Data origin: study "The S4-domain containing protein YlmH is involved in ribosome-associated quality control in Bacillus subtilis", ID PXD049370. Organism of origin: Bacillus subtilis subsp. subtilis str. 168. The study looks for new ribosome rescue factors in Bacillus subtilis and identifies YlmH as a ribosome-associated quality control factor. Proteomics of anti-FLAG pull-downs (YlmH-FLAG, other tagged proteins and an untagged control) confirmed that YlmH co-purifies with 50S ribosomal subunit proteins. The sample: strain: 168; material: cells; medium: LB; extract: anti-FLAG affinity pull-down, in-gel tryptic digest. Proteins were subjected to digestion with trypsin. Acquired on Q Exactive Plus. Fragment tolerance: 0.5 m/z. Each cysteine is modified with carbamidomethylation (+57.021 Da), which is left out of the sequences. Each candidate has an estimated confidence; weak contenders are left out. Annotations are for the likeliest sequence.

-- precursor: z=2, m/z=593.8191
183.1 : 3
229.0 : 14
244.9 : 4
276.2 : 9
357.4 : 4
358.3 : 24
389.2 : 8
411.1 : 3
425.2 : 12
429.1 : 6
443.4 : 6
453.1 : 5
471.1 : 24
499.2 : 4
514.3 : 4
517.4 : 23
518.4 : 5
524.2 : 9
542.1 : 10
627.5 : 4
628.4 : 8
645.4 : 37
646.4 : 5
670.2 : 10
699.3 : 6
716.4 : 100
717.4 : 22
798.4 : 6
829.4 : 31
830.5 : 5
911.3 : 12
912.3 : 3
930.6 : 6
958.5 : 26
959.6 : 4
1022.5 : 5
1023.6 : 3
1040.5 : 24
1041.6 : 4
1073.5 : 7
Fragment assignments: 276.2 y2+; 389.2 y3+; 517.4 y4+; 645.4 y5+; 716.4 y6+; 829.4 y7+; 958.5 y8+; 1073.5 y9+; 229.0 b2+; 358.3 b3+; 471.1 b4+; 542.1 b5+; 670.2 b6+; 798.4 b7+; 911.3 b8+; 1040.5 b9+; 499.2 y4-H2O+; 627.5 y5-H2O+; 628.4 y5-NH3+; 699.3 y6-NH3+; 453.1 b4-H2O+; 524.2 b5-H2O+; 1022.5 b9-H2O+; 443.4 a4+; 514.3 a5+; 518.4 y4+ 13C; 646.4 y5+ 13C; 717.4 y6+ 13C; 830.5 y7+ 13C; 912.3 b8+ 13C; 959.6 y8+ 13C; 1041.6 b9+ 13C
Possible identities:
#1 LDEIAQQIEK 99%
Modified residues: none
Backbone bonds with an ion: 9 of 9
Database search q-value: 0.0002
Source protein: Heme-based aerotactic transducer HemAT (hemAT, O07621)
Location: 279-288
Organism: Bacillus subtilis
Measured neutral mass: 1185.624 Da
Order taken from the database: none